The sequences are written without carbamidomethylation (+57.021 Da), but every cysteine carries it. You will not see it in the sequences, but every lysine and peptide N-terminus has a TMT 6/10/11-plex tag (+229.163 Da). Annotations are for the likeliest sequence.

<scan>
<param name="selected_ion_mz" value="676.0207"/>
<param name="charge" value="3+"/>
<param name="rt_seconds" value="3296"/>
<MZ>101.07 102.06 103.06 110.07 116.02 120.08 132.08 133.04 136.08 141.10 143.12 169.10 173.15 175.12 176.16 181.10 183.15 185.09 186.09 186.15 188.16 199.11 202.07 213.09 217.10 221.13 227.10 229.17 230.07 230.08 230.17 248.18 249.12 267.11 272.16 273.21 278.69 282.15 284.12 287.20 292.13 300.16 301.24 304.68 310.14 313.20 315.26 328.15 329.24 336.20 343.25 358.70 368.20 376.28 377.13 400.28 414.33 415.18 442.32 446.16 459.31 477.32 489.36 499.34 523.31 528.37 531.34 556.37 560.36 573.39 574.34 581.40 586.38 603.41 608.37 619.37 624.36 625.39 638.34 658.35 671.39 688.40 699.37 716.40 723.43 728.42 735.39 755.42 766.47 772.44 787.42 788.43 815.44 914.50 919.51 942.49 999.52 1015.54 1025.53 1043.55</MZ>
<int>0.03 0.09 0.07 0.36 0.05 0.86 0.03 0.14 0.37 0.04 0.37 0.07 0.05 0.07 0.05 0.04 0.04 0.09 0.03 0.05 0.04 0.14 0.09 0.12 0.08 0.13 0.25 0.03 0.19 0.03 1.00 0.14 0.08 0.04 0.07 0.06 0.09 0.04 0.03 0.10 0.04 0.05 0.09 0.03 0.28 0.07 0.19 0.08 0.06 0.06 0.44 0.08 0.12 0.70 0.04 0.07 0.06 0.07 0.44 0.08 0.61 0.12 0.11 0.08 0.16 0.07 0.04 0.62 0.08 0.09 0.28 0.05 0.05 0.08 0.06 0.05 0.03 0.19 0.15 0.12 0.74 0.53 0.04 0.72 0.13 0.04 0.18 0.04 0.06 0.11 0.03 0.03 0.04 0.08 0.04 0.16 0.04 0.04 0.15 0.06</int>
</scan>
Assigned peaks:
376.28  y1 +K
523.31  y2 +M(ox)
638.34  y3 +D
735.39  y4 +P
368.20  y4++
343.25  b1 +L
442.32  b2 +V
556.37  b3 +N
716.40  b4 +C
942.49  b6 +PE
1043.55  b7 +T
459.31  y2-CH4SO
574.34  y3-CH4SO
671.39  y4-CH4SO
336.20  y4-CH4SO++
772.44  y5-CH4SO
919.51  y6-CH4SO
699.37  b4-NH3
1025.53  b7-H2O
315.26  a1
414.33  a2
528.37  a3
688.40  a4
914.50  a6
1015.54  a7
310.14  internal PET-H2O
328.15  internal PET
102.06  imm E
120.08  imm F
133.04  imm C(cam)
230.17  intact tag
Proposed sequence: LVNCPETFTPDM(ox)K
Conf.: high
Next best: none
Elemental formula: C83[13C]8H146N18[15N]2O27S2 | Monoisotopic mass: 2025.0317 Da | Error: +4.2 ppm | Bond coverage: 10 of 12 | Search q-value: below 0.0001 | Protein: Pyruvate dehydrogenase phosphatase regulatory subunit, mitochondrial (Pdpr, Q7TSQ8) | Location: 353-365 | Species: Mus musculus | Measured neutral mass: 2025.040 Da | Residues whose order the peaks leave open: P5-E6, F8-T9

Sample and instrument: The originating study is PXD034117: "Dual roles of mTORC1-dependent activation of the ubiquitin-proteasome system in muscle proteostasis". The sample was taken from Mus musculus. Protein cleavage by trypsin. The instrument in this experiment was Q Exactive HF.